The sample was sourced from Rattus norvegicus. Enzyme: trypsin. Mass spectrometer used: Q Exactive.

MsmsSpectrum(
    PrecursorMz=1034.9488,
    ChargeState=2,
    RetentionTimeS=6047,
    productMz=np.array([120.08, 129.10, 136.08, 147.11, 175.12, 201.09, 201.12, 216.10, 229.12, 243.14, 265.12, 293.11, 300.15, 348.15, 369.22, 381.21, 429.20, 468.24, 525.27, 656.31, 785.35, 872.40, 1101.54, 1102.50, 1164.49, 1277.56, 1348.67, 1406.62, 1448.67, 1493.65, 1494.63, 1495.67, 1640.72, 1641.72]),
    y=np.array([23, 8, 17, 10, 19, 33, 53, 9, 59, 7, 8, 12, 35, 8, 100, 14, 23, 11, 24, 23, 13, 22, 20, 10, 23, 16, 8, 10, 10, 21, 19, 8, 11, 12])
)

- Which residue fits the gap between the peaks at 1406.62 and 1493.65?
  Spacing 87.03 -> serine (S), residue mass 87.03.

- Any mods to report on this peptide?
  No reportable modification.

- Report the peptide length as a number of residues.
  18 amino acid residues.

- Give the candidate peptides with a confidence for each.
  DLAEFSELEYSEMGSSFK
Confidence: 90%

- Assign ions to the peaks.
  - imm. F, 120.08
- y(1)-H2O, 129.10
- imm. Y, 136.08
- y(1), 147.11
- int. AE, 201.09
- a(2), 201.12
- b(2), 229.12
- int. EL, 243.14
- int. EY-CO, 265.12
- int. EY, 293.11
- b(3), 300.15
- y(3), 381.21
- b(4), 429.20
- y(4), 468.24
- y(5), 525.27
- y(6), 656.31
- y(7), 785.35
- y(8), 872.40
- y(10), 1164.49
- y(11), 1277.56
- y(12), 1406.62
- y(13), 1493.65
- y(14), 1640.72
- y(14) M+1, 1641.72